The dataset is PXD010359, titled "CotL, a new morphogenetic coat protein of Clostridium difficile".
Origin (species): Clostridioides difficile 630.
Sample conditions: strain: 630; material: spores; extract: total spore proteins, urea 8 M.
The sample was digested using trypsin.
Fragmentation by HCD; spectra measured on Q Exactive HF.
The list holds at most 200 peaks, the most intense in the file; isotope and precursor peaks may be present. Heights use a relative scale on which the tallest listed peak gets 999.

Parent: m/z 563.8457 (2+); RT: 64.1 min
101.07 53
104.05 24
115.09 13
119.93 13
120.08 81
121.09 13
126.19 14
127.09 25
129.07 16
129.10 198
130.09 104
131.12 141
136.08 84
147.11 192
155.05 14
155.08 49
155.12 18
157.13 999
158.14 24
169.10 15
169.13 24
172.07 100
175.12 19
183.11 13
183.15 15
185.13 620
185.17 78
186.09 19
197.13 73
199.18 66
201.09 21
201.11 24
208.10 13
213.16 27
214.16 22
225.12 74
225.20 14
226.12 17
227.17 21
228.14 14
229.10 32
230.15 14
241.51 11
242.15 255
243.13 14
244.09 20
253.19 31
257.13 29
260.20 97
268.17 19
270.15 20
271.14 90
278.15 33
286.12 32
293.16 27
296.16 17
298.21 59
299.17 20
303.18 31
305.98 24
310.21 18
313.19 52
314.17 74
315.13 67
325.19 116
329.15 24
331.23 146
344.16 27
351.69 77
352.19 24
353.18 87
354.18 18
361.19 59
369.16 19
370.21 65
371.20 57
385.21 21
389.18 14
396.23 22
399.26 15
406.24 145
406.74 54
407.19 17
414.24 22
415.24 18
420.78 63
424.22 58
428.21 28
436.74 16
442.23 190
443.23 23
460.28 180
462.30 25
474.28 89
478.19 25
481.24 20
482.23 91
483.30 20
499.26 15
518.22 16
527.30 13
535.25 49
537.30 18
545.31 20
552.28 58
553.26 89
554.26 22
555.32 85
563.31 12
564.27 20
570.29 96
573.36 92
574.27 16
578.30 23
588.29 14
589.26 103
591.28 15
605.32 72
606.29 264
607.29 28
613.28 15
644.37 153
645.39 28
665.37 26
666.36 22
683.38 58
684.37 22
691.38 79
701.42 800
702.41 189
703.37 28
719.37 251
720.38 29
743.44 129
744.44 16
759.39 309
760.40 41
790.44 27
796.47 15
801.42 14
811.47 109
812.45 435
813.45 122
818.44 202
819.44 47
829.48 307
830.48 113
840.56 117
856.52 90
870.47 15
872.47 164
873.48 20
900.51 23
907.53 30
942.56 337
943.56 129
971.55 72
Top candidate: AIIQGAIEAIK
Estimated probability: 99%
Not ruled out: none found
Theoretical neutral mass: 1125.6758 Da; Mass error: +1.0 ppm; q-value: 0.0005; Protein match: Pyruvate, phosphate dikinase (ppdK, Q181Z4); Position in protein: 684-694
Identified fragments:
- 101.07: imm Q
- 129.07: internal-GA
- 129.10: y1-H2O
- 130.09: y1-NH3
- 147.11: y1
- 157.13: a2
- 158.14: a2 isotope
- 185.13: b2
- 186.09: internal-QG
- 199.18: internal-II-CO
- 201.09: internal-EA
- 214.16: internal-IQ-CO
- 225.12: internal-IE-H2O
- 227.17: internal-II
- 242.15: internal-IQ
- 243.13: internal-IE
- 257.13: internal-QGA
- 260.20: y2
- 296.16: internal-AIE-H2O
- 298.21: b3
- 299.17: internal-IQG
- 314.17: internal-AIE
- 331.23: y3
- 370.21: internal-IQGA
- 385.21: internal-AIEA
- 406.24: y8-H2O²⁺
- 406.74: y8-H2O²⁺ isotope
- 460.28: y4
- 483.30: b5
- 573.36: y5
- 701.42: y7
- 811.47: y8-H2O
- 812.45: y8-NH3
- 813.45: y8-NH3 isotope
- 829.48: y8
- 830.48: y8 isotope
- 942.56: y9
- 943.56: y9 isotope